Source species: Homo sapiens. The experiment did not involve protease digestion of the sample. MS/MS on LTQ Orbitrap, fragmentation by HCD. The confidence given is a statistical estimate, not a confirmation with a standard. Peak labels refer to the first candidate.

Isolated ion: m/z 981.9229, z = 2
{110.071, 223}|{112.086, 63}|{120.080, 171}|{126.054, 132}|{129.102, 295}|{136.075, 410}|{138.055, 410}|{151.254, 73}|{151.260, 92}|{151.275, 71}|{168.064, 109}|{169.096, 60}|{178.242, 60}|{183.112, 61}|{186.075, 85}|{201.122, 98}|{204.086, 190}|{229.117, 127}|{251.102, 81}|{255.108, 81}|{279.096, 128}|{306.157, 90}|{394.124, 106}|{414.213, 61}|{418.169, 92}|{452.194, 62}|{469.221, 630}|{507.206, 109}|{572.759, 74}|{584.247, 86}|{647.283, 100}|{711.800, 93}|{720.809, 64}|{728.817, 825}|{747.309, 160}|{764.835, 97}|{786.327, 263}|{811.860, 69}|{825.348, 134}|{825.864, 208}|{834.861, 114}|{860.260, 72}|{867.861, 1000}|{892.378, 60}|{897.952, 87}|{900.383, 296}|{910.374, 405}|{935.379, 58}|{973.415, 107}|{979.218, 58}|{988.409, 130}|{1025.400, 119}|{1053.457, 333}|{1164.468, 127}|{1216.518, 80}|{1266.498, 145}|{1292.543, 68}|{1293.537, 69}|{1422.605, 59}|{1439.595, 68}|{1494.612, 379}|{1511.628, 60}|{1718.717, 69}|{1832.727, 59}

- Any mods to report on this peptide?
  No.

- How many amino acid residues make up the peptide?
  14 amino acid residues.

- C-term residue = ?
  Tyrosine, i.e. Y.

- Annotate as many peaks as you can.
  [(867.861, "y12++"), (728.817, "y10++"), (469.221, "y3"), (136.075, "imm. Y"), (910.374, "y6"), (1494.612, "b11"), (1053.457, "b8"), (786.327, "y11++"), (825.864, "b12++"), (120.080, "imm. F"), (747.309, "y5"), (279.096, "internal DY"), (229.117, "b2"), (1164.468, "y8-NH3"), (1025.400, "y7"), (507.206, "b4"), (394.124, "internal DYD"), (201.122, "a2"), (584.247, "y4"), (251.102, "internal DY-CO"), (1216.518, "b9"), (1439.595, "y10-NH3"), (112.086, "imm. R-NH3"), (452.194, "y3-NH3"), (1832.727, "y13-NH3")]

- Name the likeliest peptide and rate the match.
  1. LDYDFQRDYYDRMY (0.99)

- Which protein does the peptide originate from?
  Heterogeneous nuclear ribonucleoproteins C1/C2 (HNRNPC, P07910), residues 124 to 137.

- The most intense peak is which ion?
  m/z 867.861 is identified as y12++, representing the last 12 residues (YDFQRDYYDRMY), charge 2+.

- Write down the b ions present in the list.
  b2, b4, b8, b9, b11 and b12.

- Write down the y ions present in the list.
  y3, y4, y5, y6, y7, y10, y11 and y12.